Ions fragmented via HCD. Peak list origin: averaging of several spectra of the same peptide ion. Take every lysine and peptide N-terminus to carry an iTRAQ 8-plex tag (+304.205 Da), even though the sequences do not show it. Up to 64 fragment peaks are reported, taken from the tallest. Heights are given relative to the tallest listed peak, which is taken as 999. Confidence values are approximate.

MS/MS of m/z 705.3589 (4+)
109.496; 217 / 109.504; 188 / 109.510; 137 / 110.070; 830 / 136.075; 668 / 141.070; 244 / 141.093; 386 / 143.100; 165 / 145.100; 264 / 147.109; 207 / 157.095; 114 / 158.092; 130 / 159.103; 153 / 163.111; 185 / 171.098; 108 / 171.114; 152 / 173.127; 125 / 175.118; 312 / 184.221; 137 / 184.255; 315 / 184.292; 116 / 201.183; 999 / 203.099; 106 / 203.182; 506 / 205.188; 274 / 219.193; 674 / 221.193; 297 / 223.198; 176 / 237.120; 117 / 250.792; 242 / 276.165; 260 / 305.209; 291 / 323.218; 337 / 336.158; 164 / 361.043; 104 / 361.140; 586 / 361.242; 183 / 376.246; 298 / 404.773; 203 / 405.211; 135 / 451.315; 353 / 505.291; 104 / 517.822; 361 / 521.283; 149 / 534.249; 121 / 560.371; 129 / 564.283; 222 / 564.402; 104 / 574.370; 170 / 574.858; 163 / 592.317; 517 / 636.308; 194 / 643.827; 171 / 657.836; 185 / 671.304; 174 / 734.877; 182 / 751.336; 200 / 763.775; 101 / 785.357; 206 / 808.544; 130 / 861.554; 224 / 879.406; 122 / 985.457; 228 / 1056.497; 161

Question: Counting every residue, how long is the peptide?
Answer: 19 residues.

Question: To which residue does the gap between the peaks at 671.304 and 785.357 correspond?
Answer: The spacing comes out at 114.053. That corresponds to asparagine (N), residue mass 114.043.

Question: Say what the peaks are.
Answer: Imm-H (110.070), Imm-Y (136.075), y1-NH3 (158.092), y1 (175.118), y2 (276.165), tag ion (305.209), y5^2+ (336.158), y3 (405.211), b2 (521.283), y4 (534.249), b5^2+ (592.317), b3 (636.308), b6^2+ (657.836), y5 (671.304), b8-H2O^2+ (734.877), b4 (751.336), y6 (785.357), y8 (985.457), y9 (1056.497)

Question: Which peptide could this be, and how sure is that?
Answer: TDDDKMATYLASLNHEETR (secure)

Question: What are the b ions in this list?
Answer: b2, b3, b4, b5 and b6.

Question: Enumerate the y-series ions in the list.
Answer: y1, y2, y3, y4, y5, y6, y8 and y9.

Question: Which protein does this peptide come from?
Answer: Porphobilinogen deaminase, chloroplastic (HEMC, Q43316), residues 281 to 299.